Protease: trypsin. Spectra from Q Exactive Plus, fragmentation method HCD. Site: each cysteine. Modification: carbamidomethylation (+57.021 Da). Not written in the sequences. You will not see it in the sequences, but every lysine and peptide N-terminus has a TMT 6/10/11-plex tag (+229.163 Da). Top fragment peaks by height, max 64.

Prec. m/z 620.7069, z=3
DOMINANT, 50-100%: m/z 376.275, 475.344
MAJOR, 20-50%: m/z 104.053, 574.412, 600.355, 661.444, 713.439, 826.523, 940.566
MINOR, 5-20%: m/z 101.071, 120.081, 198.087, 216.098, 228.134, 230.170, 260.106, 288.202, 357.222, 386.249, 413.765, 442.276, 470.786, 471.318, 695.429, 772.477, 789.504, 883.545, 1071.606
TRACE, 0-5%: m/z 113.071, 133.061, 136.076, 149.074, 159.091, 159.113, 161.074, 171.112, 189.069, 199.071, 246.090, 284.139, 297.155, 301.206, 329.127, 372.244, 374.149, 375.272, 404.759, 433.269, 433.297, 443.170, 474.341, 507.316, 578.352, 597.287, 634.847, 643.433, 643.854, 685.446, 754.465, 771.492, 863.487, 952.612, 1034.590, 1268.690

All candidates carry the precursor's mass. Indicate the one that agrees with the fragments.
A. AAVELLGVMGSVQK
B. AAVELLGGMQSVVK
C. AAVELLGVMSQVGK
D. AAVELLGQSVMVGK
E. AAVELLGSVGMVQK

Answer: B

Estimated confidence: secure, 99%
Fragment annotation: y1 = 376.28 | y2 = 475.34 | y3 = 574.41 | y4 = 661.44 | y5 = 789.50 | y8 = 1034.59 | b1 = 301.21 | b2 = 372.24 | b3 = 471.32 | b4 = 600.36 | b5 = 713.44 | b6 = 826.52 | b7 = 883.55 | b8 = 940.57 | b9 = 1071.61 | y4-H2O = 643.43 | y5-H2O = 771.49 | y5-NH3 = 772.48 | y5-H2O++ = 386.25 | b5-H2O = 695.43 | b11-H2O = 1268.69 | a5 = 685.45 | int(GM-CO) = 161.07 | int(AV) = 171.11 | int(GM) = 189.07 | int(QS-H2O) = 198.09 | int(QS) = 216.10 | int(LGG) = 228.13 | int(GGM) = 246.09 | int(MQ) = 260.11 | int(GGMQ) = 374.15 | immonium Q = 101.07 | immonium M = 104.05 | tag ion = 230.17